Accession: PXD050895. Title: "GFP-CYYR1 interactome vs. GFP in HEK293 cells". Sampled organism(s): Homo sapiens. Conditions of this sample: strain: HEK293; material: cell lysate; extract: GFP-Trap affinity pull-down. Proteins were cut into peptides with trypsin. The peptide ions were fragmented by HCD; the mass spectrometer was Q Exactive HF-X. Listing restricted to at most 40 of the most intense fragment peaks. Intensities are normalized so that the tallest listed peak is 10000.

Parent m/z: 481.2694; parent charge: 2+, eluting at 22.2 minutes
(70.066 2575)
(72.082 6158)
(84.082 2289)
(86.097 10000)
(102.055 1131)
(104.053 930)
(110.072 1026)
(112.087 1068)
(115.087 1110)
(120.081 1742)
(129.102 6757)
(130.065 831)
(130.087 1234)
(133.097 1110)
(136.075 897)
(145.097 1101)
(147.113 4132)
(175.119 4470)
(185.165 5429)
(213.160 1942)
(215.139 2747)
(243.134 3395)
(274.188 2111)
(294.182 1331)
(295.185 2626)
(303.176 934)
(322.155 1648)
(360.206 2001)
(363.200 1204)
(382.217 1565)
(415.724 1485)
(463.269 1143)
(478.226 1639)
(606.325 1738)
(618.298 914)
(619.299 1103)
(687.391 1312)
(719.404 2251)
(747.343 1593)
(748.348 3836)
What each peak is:
175.119,y1
363.200,y3
478.226,y4
606.325,y5
719.404,y6
360.206,y6++
243.134,b2
415.724,y7-H2O++
215.139,a2
84.082,K-NH3 immonium
86.097,L/I immonium
102.055,E immonium
112.087,R-NH3 immonium
Peptide: LELKDTSR
Estimated confidence: 0.99
Mods: none
Molecular formula: C40H72N12O15
Precursor mass error: +0.2 ppm
Matched intensity: 38%
Cleavages seen: 5 of 7
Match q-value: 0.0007
Protein match: Anillin (ANLN, Q9NQW6)
Organism: Homo sapiens